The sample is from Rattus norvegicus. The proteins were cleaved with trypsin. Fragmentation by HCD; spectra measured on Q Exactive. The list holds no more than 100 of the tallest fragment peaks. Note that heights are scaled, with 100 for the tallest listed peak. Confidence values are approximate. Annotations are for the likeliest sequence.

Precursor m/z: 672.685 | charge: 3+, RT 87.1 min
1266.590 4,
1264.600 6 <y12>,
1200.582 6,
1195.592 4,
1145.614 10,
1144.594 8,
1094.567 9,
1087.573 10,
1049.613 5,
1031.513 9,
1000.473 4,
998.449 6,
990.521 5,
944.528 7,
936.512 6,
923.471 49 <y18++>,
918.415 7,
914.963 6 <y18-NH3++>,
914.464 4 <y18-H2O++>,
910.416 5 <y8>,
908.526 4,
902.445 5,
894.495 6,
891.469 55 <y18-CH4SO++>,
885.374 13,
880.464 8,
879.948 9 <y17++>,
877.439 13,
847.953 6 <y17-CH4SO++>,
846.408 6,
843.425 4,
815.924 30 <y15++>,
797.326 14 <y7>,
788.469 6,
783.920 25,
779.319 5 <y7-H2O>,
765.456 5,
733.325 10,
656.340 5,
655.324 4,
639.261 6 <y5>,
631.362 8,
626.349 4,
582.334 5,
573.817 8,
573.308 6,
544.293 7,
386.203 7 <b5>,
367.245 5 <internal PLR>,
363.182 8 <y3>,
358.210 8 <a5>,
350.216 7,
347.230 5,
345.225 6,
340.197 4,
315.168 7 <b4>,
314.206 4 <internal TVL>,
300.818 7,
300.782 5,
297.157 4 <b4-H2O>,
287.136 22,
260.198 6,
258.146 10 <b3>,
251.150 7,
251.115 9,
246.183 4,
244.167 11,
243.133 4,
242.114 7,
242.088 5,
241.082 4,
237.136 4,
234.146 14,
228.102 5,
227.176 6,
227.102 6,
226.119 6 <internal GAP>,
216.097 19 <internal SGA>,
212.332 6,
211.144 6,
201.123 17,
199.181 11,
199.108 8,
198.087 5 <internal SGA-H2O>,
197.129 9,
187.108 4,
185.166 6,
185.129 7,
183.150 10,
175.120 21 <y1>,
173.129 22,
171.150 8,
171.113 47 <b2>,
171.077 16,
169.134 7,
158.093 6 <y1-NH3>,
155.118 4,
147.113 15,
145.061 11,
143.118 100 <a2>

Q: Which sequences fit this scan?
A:
1. AVSGAPLRPGTVLGTM[+15.9949]EMGR 0.95

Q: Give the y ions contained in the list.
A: y1, y3, y5, y7, y8, y12, y15, y17 and y18.

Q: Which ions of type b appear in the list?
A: b2, b3, b4 and b5.

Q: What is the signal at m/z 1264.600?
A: The peak at m/z 1264.600 is assigned to y12, which represents the last 12 residues (PGTVLGTMEMGR), charge 1+.